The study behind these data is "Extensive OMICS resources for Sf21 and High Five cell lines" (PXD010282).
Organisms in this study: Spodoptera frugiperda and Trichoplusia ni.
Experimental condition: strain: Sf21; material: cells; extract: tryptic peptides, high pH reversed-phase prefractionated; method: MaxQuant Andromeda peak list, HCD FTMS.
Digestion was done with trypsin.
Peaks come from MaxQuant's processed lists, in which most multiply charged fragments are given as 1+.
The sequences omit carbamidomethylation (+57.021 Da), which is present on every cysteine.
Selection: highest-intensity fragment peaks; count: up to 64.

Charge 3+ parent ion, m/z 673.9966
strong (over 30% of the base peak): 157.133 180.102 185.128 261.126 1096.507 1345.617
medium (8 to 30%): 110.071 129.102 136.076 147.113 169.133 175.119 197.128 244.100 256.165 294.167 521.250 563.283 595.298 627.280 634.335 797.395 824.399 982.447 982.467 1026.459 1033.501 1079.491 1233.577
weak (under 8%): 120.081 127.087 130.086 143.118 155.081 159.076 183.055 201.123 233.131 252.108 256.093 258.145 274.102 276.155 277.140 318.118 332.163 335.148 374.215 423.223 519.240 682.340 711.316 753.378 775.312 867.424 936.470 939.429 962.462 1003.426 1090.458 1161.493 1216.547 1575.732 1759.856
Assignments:
110.071,H immonium
136.076,Y immonium
175.119,y1
197.128,b2-CH4SO
233.131,a2
261.126,b2
318.118,y2-NH3
332.163,internal M(+15.99)IA
335.148,y2
374.215,b3
521.250,y4
634.335,y5
797.395,y6
982.467,y8
1079.491,y9-NH3
1096.507,y9
1216.547,y10-NH3
1233.577,y10
1575.732,y13
1759.856,y15
Top hit: LM(+15.99)IAVDQHNGQYLSVCR (confidence 0.99)
PTMs: oxidation on M2; Elemental formula: C85H138N26O27S2; Theoretical neutral mass: 2018.9666 Da; Precursor mass error: +0.7 ppm; Share of listed intensity explained: 30%; Backbone bonds with an ion: 11 of 16; Residues whose order the peaks leave open: L1-M2, V5-Q7, G10-Q11, S14-V15